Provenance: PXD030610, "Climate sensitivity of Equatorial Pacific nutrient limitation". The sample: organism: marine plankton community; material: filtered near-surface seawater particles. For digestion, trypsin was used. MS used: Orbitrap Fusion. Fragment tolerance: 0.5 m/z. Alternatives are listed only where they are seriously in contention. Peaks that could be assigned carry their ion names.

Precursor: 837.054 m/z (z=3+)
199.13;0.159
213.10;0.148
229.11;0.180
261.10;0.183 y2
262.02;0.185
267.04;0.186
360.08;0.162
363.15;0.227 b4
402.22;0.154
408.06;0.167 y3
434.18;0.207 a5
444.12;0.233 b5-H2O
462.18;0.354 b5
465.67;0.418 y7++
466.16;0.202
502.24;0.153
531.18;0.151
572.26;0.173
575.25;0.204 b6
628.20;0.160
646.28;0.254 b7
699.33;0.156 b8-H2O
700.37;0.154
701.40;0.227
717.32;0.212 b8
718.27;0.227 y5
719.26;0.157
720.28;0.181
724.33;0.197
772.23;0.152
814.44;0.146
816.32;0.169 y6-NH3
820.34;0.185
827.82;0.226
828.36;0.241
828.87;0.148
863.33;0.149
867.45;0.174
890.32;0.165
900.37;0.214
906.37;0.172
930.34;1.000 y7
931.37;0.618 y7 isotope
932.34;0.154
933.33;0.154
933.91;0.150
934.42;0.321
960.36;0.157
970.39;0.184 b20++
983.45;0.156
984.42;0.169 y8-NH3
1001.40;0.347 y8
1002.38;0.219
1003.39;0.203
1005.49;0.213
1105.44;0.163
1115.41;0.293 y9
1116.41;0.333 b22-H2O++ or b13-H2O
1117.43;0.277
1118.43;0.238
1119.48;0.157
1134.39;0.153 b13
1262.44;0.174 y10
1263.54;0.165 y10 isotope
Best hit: GSM[Oxidation]AVLAASDTGGLFNAPDFYM[Oxidation]NK
Conf.: 99%
Next best: -
Mods: oxidation on M3 and oxidation on M22 | Calculated mass: 2508.1301 Da | Bond coverage: 14 of 23 | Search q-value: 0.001 | Order not shown by the fragments: G1-A4, S9-G13, P18-D19, N23-K24